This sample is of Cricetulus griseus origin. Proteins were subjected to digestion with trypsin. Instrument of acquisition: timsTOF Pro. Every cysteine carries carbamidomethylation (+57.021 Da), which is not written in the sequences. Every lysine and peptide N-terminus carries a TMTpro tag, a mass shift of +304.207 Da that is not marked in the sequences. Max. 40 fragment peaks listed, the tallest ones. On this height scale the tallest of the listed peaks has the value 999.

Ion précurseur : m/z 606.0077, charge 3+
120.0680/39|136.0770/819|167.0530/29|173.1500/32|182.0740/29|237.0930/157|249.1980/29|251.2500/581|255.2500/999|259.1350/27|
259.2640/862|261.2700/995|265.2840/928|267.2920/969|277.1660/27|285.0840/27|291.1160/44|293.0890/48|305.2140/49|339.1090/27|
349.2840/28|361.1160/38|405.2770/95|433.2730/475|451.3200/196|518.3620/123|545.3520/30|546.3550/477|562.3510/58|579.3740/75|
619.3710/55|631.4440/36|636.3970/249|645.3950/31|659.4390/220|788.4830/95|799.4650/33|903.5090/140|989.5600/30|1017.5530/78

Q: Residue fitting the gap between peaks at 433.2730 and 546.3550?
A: A gap of 113.0820 fits leucine or isoleucine (L/I), residue mass 113.0841.

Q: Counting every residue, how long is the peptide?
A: Residue count: 10.

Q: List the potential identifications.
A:
1. QILEDNYGQK (confidence 99%)

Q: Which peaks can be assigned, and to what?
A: 451.3200 = y1 | 579.3740 = y2 | 636.3970 = y3 | 799.4650 = y4 | 433.2730 = b1 | 546.3550 = b2 | 659.4390 = b3 | 788.4830 = b4 | 903.5090 = b5 | 1017.5530 = b6 | 562.3510 = y2-NH3 | 619.3710 = y3-NH3 | 405.2770 = a1 | 518.3620 = a2 | 631.4440 = a3 | 989.5600 = a6 | 136.0770 = imm(Y) | 305.2140 = tag ion

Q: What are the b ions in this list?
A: b1, b2, b3, b4, b5 and b6.

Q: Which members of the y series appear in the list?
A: y1, y2, y3 and y4.